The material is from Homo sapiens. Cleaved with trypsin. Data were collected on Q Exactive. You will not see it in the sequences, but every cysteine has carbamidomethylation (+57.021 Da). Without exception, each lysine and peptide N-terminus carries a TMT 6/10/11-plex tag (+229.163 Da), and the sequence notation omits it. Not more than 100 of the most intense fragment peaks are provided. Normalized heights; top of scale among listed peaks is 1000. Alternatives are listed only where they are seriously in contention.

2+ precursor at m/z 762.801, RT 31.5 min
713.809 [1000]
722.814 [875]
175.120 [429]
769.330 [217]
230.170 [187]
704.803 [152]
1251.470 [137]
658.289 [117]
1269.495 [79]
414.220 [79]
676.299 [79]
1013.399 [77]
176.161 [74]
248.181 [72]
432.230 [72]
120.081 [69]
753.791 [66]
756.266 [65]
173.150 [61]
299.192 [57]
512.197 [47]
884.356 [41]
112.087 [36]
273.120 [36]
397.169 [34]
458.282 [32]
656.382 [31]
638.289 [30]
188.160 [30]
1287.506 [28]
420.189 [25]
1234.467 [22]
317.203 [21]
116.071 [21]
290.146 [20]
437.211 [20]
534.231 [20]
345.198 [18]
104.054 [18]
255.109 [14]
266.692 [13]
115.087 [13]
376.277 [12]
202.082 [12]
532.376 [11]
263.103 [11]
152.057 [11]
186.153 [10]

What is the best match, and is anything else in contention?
{"S[Phospho]DEDMSNFDR": "confident, 99%"}

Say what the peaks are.
y1 (175.120) | y2 (290.146) | y3 (437.211) | y5 (638.289) | y6 (769.330) | y7 (884.356) | y8 (1013.399) | b1 (397.169) | b2 (512.197) | b4 (756.266) | y2-NH3 (273.120) | y3-NH3 (420.189) | y4-NH3 (534.231) | b2-H3PO4 (414.220) | b4-H3PO4 (658.289) | prec-H3PO4++ (713.809) | prec-H2O++ (753.791) | internal SN (202.082) | internal FD (263.103) | M immonium (104.054) | R-NH3 immonium (112.087) | F immonium (120.081) | tag ion (230.170)

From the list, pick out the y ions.
y1, y2, y3, y5, y6, y7 and y8.

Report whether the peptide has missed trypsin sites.
Zero.

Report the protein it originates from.
Prostaglandin E synthase 3 (PTGES3, Q15185), residues 113 to 122.

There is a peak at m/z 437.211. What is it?
You are looking at y3 at m/z 437.211, which corresponds to the last 3 residues (FDR), charge 1+.